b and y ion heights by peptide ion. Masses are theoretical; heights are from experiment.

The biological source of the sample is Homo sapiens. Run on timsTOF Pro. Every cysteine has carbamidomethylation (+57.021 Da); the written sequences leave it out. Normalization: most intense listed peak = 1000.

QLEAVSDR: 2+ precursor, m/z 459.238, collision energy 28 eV
377.178,387 = y3
476.246,517 = y4
547.283,282 = y5
676.326,1000 = y6
743.357,297 = b7
789.410,512 = y7

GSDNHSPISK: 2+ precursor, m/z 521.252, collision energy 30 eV
444.282,370 = y4
511.190,630 = b5
531.314,609 = y5
598.222,1000 = b6
668.373,449 = y6
782.416,341 = y7
808.358,500 = b8

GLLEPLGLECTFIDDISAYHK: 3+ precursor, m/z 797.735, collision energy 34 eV
284.197,581 = b3
413.239,134 = b4
447.235,215 = y3
510.292,360 = b5
518.272,306 = y4
605.304,699 = y5
623.376,306 = b6
680.398,511 = b7
718.388,371 = y6
799.861,581 = y13^2
833.415,296 = y7
884.914,650 = y15^2
948.442,747 = y8
989.983,1000 = y17^2
1054.504,371 = y18^2
1061.526,317 = y9
1082.555,441 = b10
1111.046,753 = y19^2
1183.603,699 = b11
1309.642,468 = y11
1330.671,484 = b12

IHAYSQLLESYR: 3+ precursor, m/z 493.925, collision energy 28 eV
286.645,268 = b5^2
322.187,171 = b3
334.174,167 = y5^2
338.182,256 = y2
425.214,154 = y3
485.251,133 = b4
554.257,508 = y4
572.283,121 = b5
667.341,1000 = y5
700.341,161 = b6
780.425,199 = y6
813.425,159 = b7

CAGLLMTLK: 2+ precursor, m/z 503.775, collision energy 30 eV
289.096,279 = b3
361.245,461 = y3
402.181,296 = b4
492.285,322 = y4
515.265,275 = b5
605.369,507 = y5
718.453,518 = y6
775.475,1000 = y7
846.512,200 = y8

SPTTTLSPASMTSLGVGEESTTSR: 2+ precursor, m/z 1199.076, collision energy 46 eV
688.351,1000 = b7
866.385,521 = y8
1175.561,644 = b12
1323.639,835 = y13
1454.679,671 = y14

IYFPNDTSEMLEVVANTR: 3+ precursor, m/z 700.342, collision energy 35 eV
461.247,732 = y4
560.315,794 = y5
659.383,1000 = y6
788.426,634 = y7
901.510,706 = y8
1032.551,518 = y9
1198.509,518 = b10
1248.625,688 = y11

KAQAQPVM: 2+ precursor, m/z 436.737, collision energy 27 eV
249.127,496 = y2
328.198,487 = b3
346.180,637 = y3
399.235,682 = b4
527.294,1000 = b5
624.346,274 = b6
723.415,221 = b7

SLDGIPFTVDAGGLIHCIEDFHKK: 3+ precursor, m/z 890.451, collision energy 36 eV
373.172,451 = b4
486.256,410 = b5
559.335,335 = y4
812.917,676 = y14^2
870.430,312 = y15^2
933.975,52 = b18^2
970.488,486 = y17^2
998.496,324 = b19^2
1044.023,341 = y18^2
1056.009,520 = b20^2
1092.549,1000 = y19^2

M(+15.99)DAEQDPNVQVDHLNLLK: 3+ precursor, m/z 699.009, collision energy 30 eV
463.149,231 = b4
600.408,439 = y5
695.396,401 = y12^2
706.235,539 = b6
737.467,390 = y6
752.910,286 = y13^2
852.494,401 = y7
881.460,797 = y15^2
917.331,505 = b8
974.492,1000 = y17^2
974.957,571 = b17^2

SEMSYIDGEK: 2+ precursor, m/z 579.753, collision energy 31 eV
217.082,663 = b2
276.155,451 = y2
333.177,464 = y3
448.204,713 = y4
561.288,346 = y5
598.218,131 = b5
711.302,249 = b6
724.351,548 = y6
811.383,1000 = y7
942.424,586 = y8
1071.466,118 = y9